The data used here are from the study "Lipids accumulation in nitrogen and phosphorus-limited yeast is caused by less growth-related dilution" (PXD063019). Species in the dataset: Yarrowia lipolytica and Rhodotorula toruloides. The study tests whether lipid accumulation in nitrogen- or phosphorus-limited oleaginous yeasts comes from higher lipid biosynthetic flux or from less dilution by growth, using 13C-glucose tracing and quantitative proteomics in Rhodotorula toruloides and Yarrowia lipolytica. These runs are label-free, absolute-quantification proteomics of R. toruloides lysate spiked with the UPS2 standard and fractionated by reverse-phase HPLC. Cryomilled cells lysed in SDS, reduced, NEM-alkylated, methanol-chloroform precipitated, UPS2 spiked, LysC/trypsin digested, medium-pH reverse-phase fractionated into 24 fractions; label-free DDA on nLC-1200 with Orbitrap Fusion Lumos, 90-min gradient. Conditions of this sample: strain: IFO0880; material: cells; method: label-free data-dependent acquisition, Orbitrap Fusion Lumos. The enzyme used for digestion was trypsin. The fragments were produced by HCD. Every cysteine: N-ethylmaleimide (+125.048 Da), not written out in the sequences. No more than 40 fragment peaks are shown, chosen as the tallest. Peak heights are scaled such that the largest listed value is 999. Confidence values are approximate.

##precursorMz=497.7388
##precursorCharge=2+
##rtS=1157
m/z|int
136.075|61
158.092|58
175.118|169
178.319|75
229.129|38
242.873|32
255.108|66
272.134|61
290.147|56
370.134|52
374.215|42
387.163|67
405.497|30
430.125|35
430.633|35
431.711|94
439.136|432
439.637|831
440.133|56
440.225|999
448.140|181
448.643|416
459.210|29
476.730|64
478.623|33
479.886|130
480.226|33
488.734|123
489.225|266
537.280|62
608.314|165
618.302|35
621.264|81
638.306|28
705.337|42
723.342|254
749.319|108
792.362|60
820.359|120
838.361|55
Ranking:
1. DRDAYQAR, 0.99
Monoisotopic mass: 993.4628 Da
Precursor error: +0.2 ppm
Matched intensity: 54%
Order not shown by the fragments: none
Fragment ions: 136.075 -> immonium Y, 158.092 -> y1-NH3, 175.118 -> y1, 229.129 -> y2-NH3, 255.108 -> b2-NH3, 272.134 -> b2, 370.134 -> b3-NH3, 374.215 -> y3, 387.163 -> b3, 431.711 -> y7-NH3²⁺, 440.225 -> y7²⁺, 488.734 -> p-H2O²⁺, 489.225 -> p-NH3²⁺, 537.280 -> y4, 608.314 -> y5, 621.264 -> b5, 705.337 -> y6-H2O, 723.342 -> y6, 749.319 -> b6, 792.362 -> a7, 820.359 -> b7